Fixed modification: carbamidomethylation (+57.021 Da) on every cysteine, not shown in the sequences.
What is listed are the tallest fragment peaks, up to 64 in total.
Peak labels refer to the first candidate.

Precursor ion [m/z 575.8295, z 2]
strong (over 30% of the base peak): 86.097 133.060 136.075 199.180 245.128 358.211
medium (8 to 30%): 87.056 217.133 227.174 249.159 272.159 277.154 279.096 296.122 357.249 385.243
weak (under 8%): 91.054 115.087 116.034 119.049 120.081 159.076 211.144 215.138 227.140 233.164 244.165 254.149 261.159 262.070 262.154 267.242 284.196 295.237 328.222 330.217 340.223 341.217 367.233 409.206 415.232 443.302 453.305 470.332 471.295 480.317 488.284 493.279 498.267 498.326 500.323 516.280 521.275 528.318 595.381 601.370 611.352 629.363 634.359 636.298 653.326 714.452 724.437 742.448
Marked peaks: 133.060 is y1, 296.122 is y2, 409.206 is y3, 653.326 is y5, 227.174 is b2, 328.222 is b3, 385.243 is b4, 498.326 is b5, 595.381 is b6, 742.448 is b7, 116.034 is y1-NH3, 279.096 is y2-NH3, 636.298 is y5-NH3, 367.233 is b4-H2O, 480.317 is b5-H2O, 724.437 is b7-H2O, 199.180 is a2, 357.249 is a4, 470.332 is a5, 714.452 is a7, 159.076 is int(TG), 211.144 is int(LP), 215.138 is int(IT), 217.133 is int(PF-CO), 233.164 is int(FL-CO), 245.128 is int(PF), 249.159 is int(LY-CO), 254.149 is int(ITG-H2O), 261.159 is int(FL), 272.159 is int(ITG), 277.154 is int(LY), 358.211 is int(LPF), 415.232 is int(GLPF), 471.295 is int(LPFL), 521.275 is int(PFLY), 86.097 is immonium L/I, 87.056 is immonium N, 120.081 is immonium F, 136.075 is immonium Y
Proposed peptides:
1. LITGLPFLYN | 99%
Error: +0.9 ppm
Bond coverage: 8 of 9
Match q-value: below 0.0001
Protein: Protein fucoxanthin chlorophyll a/c protein (Lhcf15, B7G8Q1)
Location: 194-203

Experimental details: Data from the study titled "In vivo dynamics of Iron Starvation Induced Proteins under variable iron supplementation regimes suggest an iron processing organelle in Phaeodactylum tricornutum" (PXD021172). organism=Phaeodactylum tricornutum. Proteolysis was carried out with trypsin. The spectra were recorded on Q Exactive Plus.